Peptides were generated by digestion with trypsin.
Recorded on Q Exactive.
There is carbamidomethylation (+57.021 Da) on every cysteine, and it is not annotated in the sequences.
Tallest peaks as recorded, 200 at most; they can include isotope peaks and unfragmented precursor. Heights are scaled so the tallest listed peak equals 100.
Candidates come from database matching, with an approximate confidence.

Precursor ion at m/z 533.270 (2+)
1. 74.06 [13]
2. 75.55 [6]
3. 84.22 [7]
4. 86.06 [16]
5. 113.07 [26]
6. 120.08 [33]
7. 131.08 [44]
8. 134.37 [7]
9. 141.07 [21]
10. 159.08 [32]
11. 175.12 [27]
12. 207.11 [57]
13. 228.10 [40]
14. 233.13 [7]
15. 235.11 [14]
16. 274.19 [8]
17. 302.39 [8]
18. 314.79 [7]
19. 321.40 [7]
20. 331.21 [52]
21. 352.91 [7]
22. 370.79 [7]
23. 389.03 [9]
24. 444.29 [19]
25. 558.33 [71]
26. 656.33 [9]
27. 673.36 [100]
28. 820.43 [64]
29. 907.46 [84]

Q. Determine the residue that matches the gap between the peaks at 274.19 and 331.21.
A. That is a gap of 57.02, so it matches glycine (G) (residue mass 57.02).

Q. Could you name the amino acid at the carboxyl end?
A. That is arginine (R).

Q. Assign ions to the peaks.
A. 673.36 -> y(6), 907.46 -> y(8), 558.33 -> y(5), 820.43 -> y(7), 207.11 -> int(SF-CO), 331.21 -> y(3), 131.08 -> a(2), 228.10 -> b(3)-H2O, 120.08 -> immonium F, 159.08 -> b(2), 175.12 -> y(1), 141.07 -> b(2)-H2O, 444.29 -> y(4), 235.11 -> int(SF), 74.06 -> immonium T, 274.19 -> y(2)

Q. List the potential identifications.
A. GTSFDNLGVR (0.99)

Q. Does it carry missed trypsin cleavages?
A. The peptide contains none.